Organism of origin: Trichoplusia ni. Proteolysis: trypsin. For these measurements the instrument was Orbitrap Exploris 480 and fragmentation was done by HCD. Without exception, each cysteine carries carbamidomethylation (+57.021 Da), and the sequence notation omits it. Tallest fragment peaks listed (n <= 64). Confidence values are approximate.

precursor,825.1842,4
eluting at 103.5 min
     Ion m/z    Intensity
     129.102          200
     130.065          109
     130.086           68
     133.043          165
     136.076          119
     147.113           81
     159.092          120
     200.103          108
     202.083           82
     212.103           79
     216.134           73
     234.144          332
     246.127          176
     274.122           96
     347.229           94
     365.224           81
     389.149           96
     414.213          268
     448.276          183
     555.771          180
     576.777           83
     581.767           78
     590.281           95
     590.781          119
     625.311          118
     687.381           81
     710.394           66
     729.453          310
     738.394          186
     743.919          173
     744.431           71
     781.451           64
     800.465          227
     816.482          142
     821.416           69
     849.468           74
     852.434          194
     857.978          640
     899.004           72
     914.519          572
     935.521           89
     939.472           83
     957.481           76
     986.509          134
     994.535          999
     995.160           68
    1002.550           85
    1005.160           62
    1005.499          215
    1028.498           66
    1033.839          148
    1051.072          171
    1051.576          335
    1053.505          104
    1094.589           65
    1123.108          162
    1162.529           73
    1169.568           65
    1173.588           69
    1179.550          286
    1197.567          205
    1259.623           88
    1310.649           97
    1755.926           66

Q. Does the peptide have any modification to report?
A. No, none.

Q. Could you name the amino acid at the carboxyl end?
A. Residue: lysine (K).

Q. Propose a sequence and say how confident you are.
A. IYHPNINSNGSICLDILRSQWSPALTISK - 0.99

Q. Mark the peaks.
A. 994.54: y17++, 857.98: y15++, 914.52: y16++, 1051.58: y18++ 13C, 234.14: y2, 729.45: y7, 1179.55: b11-H2O, 414.21: b3, 800.47: y14++, 1197.57: b11, 129.10: y1-H2O, 852.43: b7, 738.39: b6, 448.28: y4, 555.77: b10++, 246.13: internal IC-CO, 743.92: y13++, 1051.07: y18++, 133.04: imm C(cam), 1123.11: y20++, 816.48: y8, 159.09: imm W, 136.08: imm Y, 590.78: b11-H2O++ 13C, 625.31: b5, 1053.51: b9, 1310.65: b12, 389.15: internal CLD, 274.12: internal IC, 590.28: b11-H2O++, 347.23: y3, 1002.55: y9, 939.47: b8, 202.08: internal NS, 365.22: y7++, 687.38: y12++, 147.11: y1, 212.10: internal PN, 849.47: y15-NH3++, 216.13: y2-H2O, 130.09: y1-NH3, 710.39: a6, 1094.59: y19++, 1169.57: a11